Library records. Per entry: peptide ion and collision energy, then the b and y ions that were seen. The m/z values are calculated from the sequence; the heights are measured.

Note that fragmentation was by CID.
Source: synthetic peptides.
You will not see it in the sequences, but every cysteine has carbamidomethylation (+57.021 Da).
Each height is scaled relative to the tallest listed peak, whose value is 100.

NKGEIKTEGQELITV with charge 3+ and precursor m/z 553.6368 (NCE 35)
* (215.108) 1 b4^2
* (219.134) 18 y2
* (243.145) 1 b2
* (300.167) 1 b3
* (332.218) 2 y3
* (335.698) 1 b6^2
* (386.222) 1 b7^2
* (429.209) 1 b4
* (445.302) 1 y4
* (450.743) 1 b8^2
* (479.254) 1 b9^2
* (542.293) 9 b5
* (543.283) 2 b10^2
* (559.309) 1 y10^2
* (574.345) 1 y5
* (607.804) 4 b11^2
* (615.851) 1 y11^2
* (664.346) 9 b12^2
* (670.388) 2 b6
* (680.372) 1 y12^2
* (702.403) 1 y6
* (708.883) 1 y13^2
* (720.888) 98 b13^2
* (759.425) 1 y7
* (771.412) 100 b14^2
* (771.436) 100 b7
* (888.467) 1 y8
* (900.479) 1 b8
* (957.500) 1 b9
* (989.515) 1 y9
* (1085.559) 1 b10

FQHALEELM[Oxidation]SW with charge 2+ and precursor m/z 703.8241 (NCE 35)
* (205.097) 11 y1
* (276.134) 4 b2
* (292.129) 31 y2
* (299.161) 2 b5^2
* (413.193) 6 b3
* (428.203) 2 b7^2
* (439.165) 18 y3
* (484.230) 10 b4
* (552.249) 22 y4
* (558.263) 20 b9^2
* (566.261) 5 y9^2
* (597.314) 25 b5
* (601.779) 100 b10^2
* (630.290) 6 y10^2
* (681.291) 54 y5
* (726.357) 30 b6
* (810.334) 10 y6
* (855.400) 33 b7
* (923.418) 6 y7
* (968.484) 44 b8
* (994.455) 2 y8
* (1115.519) 58 b9
* (1131.514) 4 y9
* (1202.551) 61 b10
* (1259.573) 1 y10

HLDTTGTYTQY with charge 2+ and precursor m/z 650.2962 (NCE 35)
* (182.081) 1 y1
* (251.150) 2 b2
* (310.140) 12 y2
* (313.151) 2 b6^2
* (366.177) 4 b3
* (411.187) 20 y3
* (445.206) 12 b8^2
* (467.225) 7 b4
* (495.730) 48 b9^2
* (559.759) 100 b10^2
* (568.273) 23 b5
* (574.251) 22 y4
* (625.294) 6 b6
* (675.298) 3 y5
* (726.342) 26 b7
* (732.320) 5 y6
* (833.368) 4 y7
* (889.405) 49 b8
* (934.415) 2 y8
* (990.453) 29 b9
* (1118.511) 29 b10

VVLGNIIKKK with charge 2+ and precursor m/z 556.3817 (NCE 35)
* (199.144) 22 b2
* (275.208) 12 y2
* (312.228) 4 b3
* (315.239) 1 y5^2
* (369.250) 2 b4
* (372.261) 2 y6^2
* (400.771) 6 y7^2
* (403.303) 11 y3
* (457.313) 100 y8^2
* (483.293) 13 b5
* (483.329) 13 b9^2
* (506.848) 42 y9^2
* (516.387) 19 y4
* (596.377) 11 b6
* (629.471) 10 y5
* (709.461) 7 b7
* (743.514) 10 y6
* (800.535) 54 y7
* (837.556) 8 b8
* (913.619) 80 y8
* (965.651) 44 b9
* (1012.688) 1 y9

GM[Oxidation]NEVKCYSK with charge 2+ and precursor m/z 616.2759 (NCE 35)
* (205.064) 6 b2
* (234.145) 22 y2
* (319.107) 7 b3
* (338.160) 3 b6^2
* (343.171) 14 y5^2
* (392.705) 3 y6^2
* (397.208) 25 y3
* (418.175) 6 b7^2
* (448.150) 35 b4
* (457.226) 9 y7^2
* (499.707) 8 b8^2
* (514.247) 86 y8^2
* (547.218) 36 b5
* (557.239) 84 y4
* (587.765) 42 y9^2
* (675.313) 10 b6
* (685.334) 98 y5
* (784.402) 100 y6
* (835.344) 14 b7
* (913.445) 22 y7
* (998.407) 23 b8
* (1027.488) 50 y8
* (1085.439) 40 b9

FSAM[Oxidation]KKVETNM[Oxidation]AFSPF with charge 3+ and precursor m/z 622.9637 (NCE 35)
* (235.108) 1 b2
* (263.139) 17 y2
* (291.141) 1 b5^2
* (306.145) 1 b3
* (350.171) 6 y3
* (355.189) 1 b6^2
* (404.723) 1 b7^2
* (453.180) 1 b4
* (469.244) 1 b8^2
* (497.239) 1 y4
* (568.277) 4 y5
* (576.790) 1 b10^2
* (581.275) 1 b5
* (650.307) 1 b11^2
* (685.826) 2 b12^2
* (707.855) 1 y12^2
* (709.370) 1 b6
* (715.312) 1 y6
* (759.360) 32 b13^2
* (781.373) 1 y13^2
* (802.876) 100 b14^2
* (808.439) 1 b7
* (816.892) 1 y14^2
* (829.355) 1 y7
* (851.402) 2 b15^2
* (860.408) 1 y15^2
* (930.403) 1 y8
* (937.481) 1 b8
* (1038.529) 1 b9
* (1059.445) 1 y9
* (1152.572) 1 b10
* (1299.607) 1 b11